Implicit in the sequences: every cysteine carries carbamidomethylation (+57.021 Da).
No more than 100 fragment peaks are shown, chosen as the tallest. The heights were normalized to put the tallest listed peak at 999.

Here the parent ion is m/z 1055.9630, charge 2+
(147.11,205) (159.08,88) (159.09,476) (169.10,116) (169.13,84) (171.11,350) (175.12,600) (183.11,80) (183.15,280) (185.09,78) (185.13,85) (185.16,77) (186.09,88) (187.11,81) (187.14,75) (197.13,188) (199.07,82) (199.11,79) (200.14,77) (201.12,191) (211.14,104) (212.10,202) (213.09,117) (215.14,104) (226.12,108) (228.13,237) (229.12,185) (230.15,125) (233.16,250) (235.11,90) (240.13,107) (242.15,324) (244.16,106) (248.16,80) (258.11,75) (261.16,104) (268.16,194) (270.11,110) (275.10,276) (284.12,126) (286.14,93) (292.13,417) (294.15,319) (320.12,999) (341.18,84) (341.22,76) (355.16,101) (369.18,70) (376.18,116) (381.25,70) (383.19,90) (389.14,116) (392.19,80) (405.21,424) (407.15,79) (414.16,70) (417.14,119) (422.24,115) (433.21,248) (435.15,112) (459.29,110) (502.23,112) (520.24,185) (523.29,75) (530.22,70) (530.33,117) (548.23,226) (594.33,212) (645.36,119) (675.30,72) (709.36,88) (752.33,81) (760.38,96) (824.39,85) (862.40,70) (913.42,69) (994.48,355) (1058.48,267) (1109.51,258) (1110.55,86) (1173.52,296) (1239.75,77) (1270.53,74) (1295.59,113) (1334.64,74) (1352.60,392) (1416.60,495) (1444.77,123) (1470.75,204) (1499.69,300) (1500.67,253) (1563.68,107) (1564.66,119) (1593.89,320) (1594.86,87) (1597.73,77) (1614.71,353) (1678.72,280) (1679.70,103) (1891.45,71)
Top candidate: N(deam)GFIDFGWDSFDDATKM(ox)K
Match probability: 90%
Mods: deamidation on N1 and oxidation on M17 | Formula: C95H131N21O32S | Theoretical neutral mass: 2109.8990 Da | Error: +5.9 ppm | Cleavages seen: 14 of 17 | Protein match: Protein fucoxanthin chlorophyll a/c protein (PTTT1_LOCUS50574, A0A8J9X892) | Species: Phaeodactylum tricornutum | Measured neutral mass: 2109.911 Da | Order not fixed by the main ion series: N1-F3, S10-F11
Peak identities:
y1: 147.11
immonium W: 159.09
y2-CH4SO: 230.15
a3: 292.13
y2: 294.15
b3: 320.12
FID internal: 376.18
WDS internal: 389.14
y3-NH3: 405.21
y3: 422.24
b4: 433.21
y4-CH4SO: 459.29
a5: 520.24
y4: 523.29
b5-H2O: 530.22
y5-CH4SO: 530.33
b5: 548.23
y5: 594.33
y6-CH4SO: 645.36
y6: 709.36
b7: 752.33
y7-CH4SO: 760.38
y7: 824.39
y9-CH4SO: 994.48
y9: 1058.48
y10-CH4SO: 1109.51
y10: 1173.52
y11-CH4SO: 1295.59
y12-CH4SO: 1352.60
y12: 1416.60
y13: 1563.68
y14-CH4SO: 1614.71
y14: 1678.72

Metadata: The specimen is from Phaeodactylum tricornutum. Conditions of this sample: material: cells. Protein cleavage by trypsin. Data acquired on Q Exactive Plus.